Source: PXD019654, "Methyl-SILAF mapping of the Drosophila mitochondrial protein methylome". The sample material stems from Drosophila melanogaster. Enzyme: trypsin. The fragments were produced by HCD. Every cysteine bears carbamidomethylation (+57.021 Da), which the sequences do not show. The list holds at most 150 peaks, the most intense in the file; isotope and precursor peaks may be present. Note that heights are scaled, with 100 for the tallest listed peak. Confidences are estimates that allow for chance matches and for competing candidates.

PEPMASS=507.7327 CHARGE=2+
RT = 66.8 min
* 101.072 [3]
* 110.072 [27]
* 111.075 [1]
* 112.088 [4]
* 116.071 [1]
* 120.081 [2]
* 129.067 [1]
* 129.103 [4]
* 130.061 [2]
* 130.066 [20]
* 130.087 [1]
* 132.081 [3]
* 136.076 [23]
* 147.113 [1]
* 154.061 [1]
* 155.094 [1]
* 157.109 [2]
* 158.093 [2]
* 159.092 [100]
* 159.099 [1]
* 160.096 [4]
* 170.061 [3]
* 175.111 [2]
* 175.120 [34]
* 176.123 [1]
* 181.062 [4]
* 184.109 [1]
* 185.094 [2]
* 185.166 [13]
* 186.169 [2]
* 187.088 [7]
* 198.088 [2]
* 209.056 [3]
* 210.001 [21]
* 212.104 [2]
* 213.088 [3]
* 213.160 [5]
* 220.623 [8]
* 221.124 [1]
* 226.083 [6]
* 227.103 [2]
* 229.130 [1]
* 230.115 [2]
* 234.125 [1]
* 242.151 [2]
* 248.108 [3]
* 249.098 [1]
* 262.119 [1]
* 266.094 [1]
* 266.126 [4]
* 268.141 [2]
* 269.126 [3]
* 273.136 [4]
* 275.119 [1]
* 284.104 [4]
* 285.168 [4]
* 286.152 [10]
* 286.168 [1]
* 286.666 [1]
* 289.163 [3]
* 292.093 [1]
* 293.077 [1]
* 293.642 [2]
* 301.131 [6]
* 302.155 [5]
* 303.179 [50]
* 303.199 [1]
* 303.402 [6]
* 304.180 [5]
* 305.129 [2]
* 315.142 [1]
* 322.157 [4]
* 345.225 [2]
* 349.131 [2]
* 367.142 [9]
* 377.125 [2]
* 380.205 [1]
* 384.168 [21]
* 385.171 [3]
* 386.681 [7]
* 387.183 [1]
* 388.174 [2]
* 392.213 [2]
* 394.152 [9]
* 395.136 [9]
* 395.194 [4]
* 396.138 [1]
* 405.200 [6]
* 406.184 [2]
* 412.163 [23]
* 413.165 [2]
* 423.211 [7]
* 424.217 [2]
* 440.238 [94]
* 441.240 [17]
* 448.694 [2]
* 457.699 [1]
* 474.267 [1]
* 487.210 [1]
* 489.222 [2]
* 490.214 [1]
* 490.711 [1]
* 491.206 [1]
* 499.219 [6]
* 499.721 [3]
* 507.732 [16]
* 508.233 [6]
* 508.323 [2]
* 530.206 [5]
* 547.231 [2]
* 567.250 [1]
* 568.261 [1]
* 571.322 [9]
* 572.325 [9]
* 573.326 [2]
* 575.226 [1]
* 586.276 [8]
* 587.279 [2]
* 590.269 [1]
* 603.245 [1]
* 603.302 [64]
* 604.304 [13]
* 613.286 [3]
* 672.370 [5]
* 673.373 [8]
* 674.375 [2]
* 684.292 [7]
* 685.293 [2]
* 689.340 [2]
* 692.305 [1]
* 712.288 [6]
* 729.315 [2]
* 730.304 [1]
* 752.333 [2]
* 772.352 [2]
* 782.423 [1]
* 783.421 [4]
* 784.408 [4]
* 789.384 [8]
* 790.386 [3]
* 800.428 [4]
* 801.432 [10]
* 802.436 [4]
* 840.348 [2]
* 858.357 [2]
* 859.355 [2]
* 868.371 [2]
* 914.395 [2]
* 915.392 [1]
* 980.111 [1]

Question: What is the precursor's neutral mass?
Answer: (m/z − 1.00728) × 2 = 1013.451 Da.

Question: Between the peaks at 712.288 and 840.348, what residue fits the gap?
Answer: Subtraction gives 128.060, which matches the residue mass of glutamine (Q) (128.059).

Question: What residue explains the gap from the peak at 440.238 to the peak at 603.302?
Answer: The match is tyrosine (Y): gap 163.064, residue mass 163.063.

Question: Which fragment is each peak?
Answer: 175.12 (y1 +R) | 303.18 (y2 +Q) | 440.24 (y3 +H) | 603.30 (y4 +Y) | 302.16 (y4++) | 789.38 (y5 +W) | 395.19 (y5++) | 226.08 (b2 +(-17.03)-QN) | 412.16 (b3 +W) | 575.23 (b4 +Y) | 712.29 (b5 +H) | 840.35 (b6 +Q) | 157.11 (y1-H2O) | 158.09 (y1-NH3) | 285.17 (y2-H2O) | 286.15 (y2-NH3) | 423.21 (y3-NH3) | 586.28 (y4-NH3) | 293.64 (y4-NH3++) | 772.35 (y5-NH3) | 386.68 (y5-NH3++) | 209.06 (b2-NH3) | 394.15 (b3-H2O) | 395.14 (b3-NH3) | 198.09 (a2) | 384.17 (a3) | 547.23 (a4) | 684.29 (a5) | 499.22 (p-NH3++) | 507.73 (p++) | 266.13 (internal HQ) | 273.14 (internal NW-CO) | 301.13 (internal NW) | 487.21 (internal WYH) | 101.07 (imm(Q)) | 110.07 (imm(H)) | 112.09 (imm(R-NH3)) | 136.08 (imm(Y)) | 159.09 (imm(W)) | 111.08 (imm(H) iso1) | 160.10 (imm(W) iso1) | 176.12 (y1 iso1) | 304.18 (y2 iso1) | 385.17 (a3 iso1) | 387.18 (y5-NH3++ iso1) | 396.14 (b3-NH3 iso1) | 413.17 (b3 iso1) | 424.22 (y3-NH3 iso1) | 441.24 (y3 iso1) | 499.72 (p-NH3++ iso1) | 508.23 (p++ iso1) | 587.28 (y4-NH3 iso1) | 604.30 (y4 iso1) | 685.29 (a5 iso1) | 790.39 (y5 iso1)

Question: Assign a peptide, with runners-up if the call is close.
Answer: (-17.03)-QNWYHQR (99%)
Likely co-fragmented peptide: VLQTPEVAR (2+, m/z 506.79): 213.16 (b2) | 345.23 (y3) | 474.27 (y4) | 571.32 (y5) | 672.37 (y6) | 800.43 (y7)